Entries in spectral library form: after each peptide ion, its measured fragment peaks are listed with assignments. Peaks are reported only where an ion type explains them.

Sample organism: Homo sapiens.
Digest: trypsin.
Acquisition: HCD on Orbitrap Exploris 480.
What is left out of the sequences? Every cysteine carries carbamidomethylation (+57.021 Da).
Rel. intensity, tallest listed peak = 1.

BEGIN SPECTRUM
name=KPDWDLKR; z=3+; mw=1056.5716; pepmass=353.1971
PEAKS
159.091 (0.421) "immonium W" / 175.118 (1.000) "y1" / 208.651 (0.542) "y3++" / 226.154 (0.354) "b2" / 303.213 (0.566) "y2" /
416.295 (0.567) "y3" / 465.245 (0.564) "y7++" / 514.190 (0.301) "internal-PDWD" / 531.327 (0.440) "y4" / 717.400 (0.474) "y5" /
832.425 (0.740) "y6"
END SPECTRUM
Confidence: 99%

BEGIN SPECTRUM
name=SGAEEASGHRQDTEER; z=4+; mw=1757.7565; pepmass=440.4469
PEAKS
129.114 (0.165) "immonium R" / 145.061 (0.779) "b2" / 175.119 (0.792) "y1" / 216.098 (0.203) "b3" / 304.163 (0.403) "y2" /
376.512 (0.133) "y9+++" / 405.519 (0.160) "y10+++" / 429.202 (0.147) "y11+++" / 467.220 (0.196) "y7++" / 534.253 (0.291) "y4" /
535.747 (0.164) "y8++" / 564.263 (0.451) "y9++" / 607.778 (0.755) "y10++" / 643.296 (1.000) "y11++" / 698.816 (0.226) "y12-H2O++" /
707.814 (0.756) "y12++" / 763.332 (0.221) "y13-H2O++" / 772.347 (0.232) "y13++" / 777.348 (0.138) "y6"
END SPECTRUM
Confidence: 99%

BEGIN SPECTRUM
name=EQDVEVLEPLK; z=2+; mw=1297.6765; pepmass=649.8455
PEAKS
129.102 (0.256) "y1-H2O" / 130.086 (0.110) "y1-NH3" / 147.113 (0.253) "y1" / 183.149 (0.114) "internal-PL-CO" / 185.165 (0.045) "internal-VL-CO" /
187.108 (0.223) "internal-DV-CO" / 201.123 (0.063) "internal-VE-CO" / 211.145 (0.133) "internal-PL" / 213.160 (0.046) "internal-VL" / 215.102 (0.051) "internal-DV" /
229.118 (0.099) "internal-VE" / 240.098 (0.527) "b2-H2O" / 241.081 (0.075) "b2-NH3" / 244.093 (0.049) "internal-QD" / 258.109 (0.183) "b2" /
260.197 (0.103) "y2" / 342.204 (0.054) "internal-EVL" / 344.147 (0.100) "internal-DVE" / 355.125 (0.617) "b3-H2O" / 357.249 (1.000) "y3" /
373.134 (0.093) "b3" / 454.189 (0.153) "b4-H2O" / 468.283 (0.181) "y4-H2O" / 486.295 (0.143) "y4" / 583.238 (0.080) "b5-H2O" /
599.377 (0.190) "y5" / 698.447 (0.253) "y6" / 809.474 (0.093) "y7-H2O" / 827.486 (0.633) "y7" / 926.558 (0.145) "y8" /
1041.582 (0.328) "y9"
END SPECTRUM
Confidence: 99%

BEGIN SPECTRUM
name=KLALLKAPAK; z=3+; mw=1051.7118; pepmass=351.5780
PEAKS
129.102 (1.000) "y1-H2O" / 130.086 (0.546) "y1-NH3" / 147.113 (0.453) "y1" / 158.105 (0.053) "y3++" / 218.148 (0.088) "y2" /
249.158 (0.110) "y5-NH3++" / 296.197 (0.105) "b3-NH3" / 315.203 (0.289) "y3" / 386.239 (0.162) "y4" / 426.309 (0.071) "b4" /
514.336 (0.099) "y5" / 627.419 (0.063) "y6"
END SPECTRUM
Confidence: 99%

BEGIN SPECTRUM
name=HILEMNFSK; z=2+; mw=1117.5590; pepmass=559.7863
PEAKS
120.081 (0.371) "immonium F" / 129.103 (0.280) "y1-H2O" / 130.087 (0.146) "y1-NH3" / 147.113 (0.115) "y1" / 223.155 (1.000) "a2" /
234.146 (0.128) "y2" / 251.148 (0.411) "b2" / 346.228 (0.078) "b3-H2O" / 381.211 (0.109) "y3" / 493.278 (0.126) "b4" /
626.298 (0.126) "y5" / 738.359 (0.116) "b6" / 755.336 (0.141) "y6" / 868.426 (0.420) "y7" / 981.501 (0.192) "y8"
END SPECTRUM
Confidence: 99%

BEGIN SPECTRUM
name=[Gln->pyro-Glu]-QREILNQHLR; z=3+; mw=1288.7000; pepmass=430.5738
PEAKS
175.118 (0.576) "y1" / 288.201 (0.736) "y2" / 397.182 (0.485) "b3" / 424.896 (0.475) "prec-NH3+++" / 425.255 (0.774) "y3" /
482.266 (0.458) "a4" / 510.265 (1.000) "b4" / 536.293 (0.471) "y4-NH3" / 553.316 (0.279) "y4" / 623.343 (0.545) "b5" /
650.323 (0.354) "y5-NH3" / 667.363 (0.427) "y5" / 737.400 (0.447) "b6"
END SPECTRUM
Confidence: 99%